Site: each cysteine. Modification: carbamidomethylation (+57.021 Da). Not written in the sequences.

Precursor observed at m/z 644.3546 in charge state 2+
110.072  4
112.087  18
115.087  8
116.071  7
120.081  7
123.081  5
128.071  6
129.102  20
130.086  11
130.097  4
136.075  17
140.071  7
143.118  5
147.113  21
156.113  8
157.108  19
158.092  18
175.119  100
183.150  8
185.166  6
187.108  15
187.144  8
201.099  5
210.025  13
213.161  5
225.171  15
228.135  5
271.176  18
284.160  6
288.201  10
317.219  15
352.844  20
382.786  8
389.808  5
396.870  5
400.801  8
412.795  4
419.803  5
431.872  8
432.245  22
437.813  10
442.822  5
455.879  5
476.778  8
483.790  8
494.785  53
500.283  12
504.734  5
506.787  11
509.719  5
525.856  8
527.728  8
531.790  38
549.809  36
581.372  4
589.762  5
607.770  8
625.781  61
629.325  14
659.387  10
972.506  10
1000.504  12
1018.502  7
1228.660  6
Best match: RITEEQATALR
Certainty: very high
Calculated mass: 1286.6943 Da
Explained intensity: 29%
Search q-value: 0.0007
Precursor neutral mass: 1286.695 Da
Stretches of unproven order: R1-I2, T3-E4, Q6-A9
Interpreted peaks: imm R-NH3 (112.087), y1-H2O (157.108), y1-NH3 (158.092), y1 (175.119), y2-NH3 (271.176), y2 (288.201), b4 (500.283), b5 (629.325), y6 (659.387), a9 (972.506), b9 (1000.504), y9 (1018.502)

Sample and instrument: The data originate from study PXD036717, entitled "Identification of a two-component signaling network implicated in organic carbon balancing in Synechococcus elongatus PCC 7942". Material from Synechococcus elongatus PCC 7942 = FACHB-805 was analysed. The study looks for two-component signaling proteins in Synechococcus elongatus PCC 7942 that may sense sugar or energy status, using a strain engineered to export sucrose (CscB-SPS). Proximity labeling with APEX2 fused to RpaA, CikB, ManS or NblS mapped the protein interactors of each factor against the parent strain without the fusion. The runs here are combined search outputs for each bait-versus-control comparison. Sample details: strain: PCC 7942; material: cells; genotype: sucrose export strain (CscB-SPS); extract: streptavidin-enriched biotinylated proteins; comparison: ManS-APEX2 bait versus parent strain without fusion. Digestion enzyme: trypsin. Analysis was carried out on Q Exactive. Peaks come from MaxQuant's processed lists, in which most multiply charged fragments are given as 1+.